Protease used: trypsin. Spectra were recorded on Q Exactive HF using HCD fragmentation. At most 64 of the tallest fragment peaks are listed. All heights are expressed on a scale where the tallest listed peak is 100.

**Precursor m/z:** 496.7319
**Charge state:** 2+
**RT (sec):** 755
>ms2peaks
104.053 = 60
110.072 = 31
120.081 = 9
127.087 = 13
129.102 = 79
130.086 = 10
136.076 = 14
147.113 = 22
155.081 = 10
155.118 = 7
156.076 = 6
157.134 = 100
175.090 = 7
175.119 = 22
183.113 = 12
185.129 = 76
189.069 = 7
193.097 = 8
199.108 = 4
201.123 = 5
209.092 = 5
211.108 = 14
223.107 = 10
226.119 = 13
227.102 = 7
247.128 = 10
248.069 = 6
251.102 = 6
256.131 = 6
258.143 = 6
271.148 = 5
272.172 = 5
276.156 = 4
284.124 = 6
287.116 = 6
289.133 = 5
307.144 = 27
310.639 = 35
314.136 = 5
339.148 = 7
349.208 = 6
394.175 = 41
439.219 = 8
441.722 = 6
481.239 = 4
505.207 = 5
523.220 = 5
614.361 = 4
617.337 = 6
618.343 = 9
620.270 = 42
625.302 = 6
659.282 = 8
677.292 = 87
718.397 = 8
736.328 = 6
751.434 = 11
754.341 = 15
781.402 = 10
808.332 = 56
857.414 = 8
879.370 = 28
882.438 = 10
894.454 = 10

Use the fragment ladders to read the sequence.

The 2+ precursor at m/z 496.7319 corresponds to a neutral mass of 991.449 Da.

The y series is read from the C-terminus and starts from water plus a proton (19.018):
y1 147.113: +128.095 = K
y2 307.144: +160.031 = C(+57.02)
y3 394.175: +87.031 = S
y4 523.220: +129.045 = E
y5 620.270: +97.050 = P
y6 677.292: +57.022 = G
y7 808.332: +131.040 = M
y8 879.370: +71.038 = A
Subtract the last y ion from the whole peptide (MH+): 113.09 = L/I

Record: peptide LAMGPESC[Carbamidomethyl]K, matched; mass 991.447 Da, calculated. The steps do not tell L from I, so the letters chosen there are not shown by the ladders.

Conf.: secure
What each peak is: 104.053 Imm-M; 127.087 int GP-28; 129.102 y1-18; 130.086 y1-17; 147.113 y1; 155.081 int GP; 157.134 a2; 185.129 b2; 189.069 int MG; 199.108 int PE-28; 209.092 int PE-18; 227.102 int PE; 248.069 int SC[Carbamidomethyl]; 284.124 int GPE; 289.133 y2-18; 307.144 y2; 310.639 y5^2+; 314.136 int PES; 339.148 y6^2+; 394.175 y3; 505.207 y4-18; 523.220 y4; 620.270 y5; 659.282 y6-18; 677.292 y6; 808.332 y7; 879.370 y8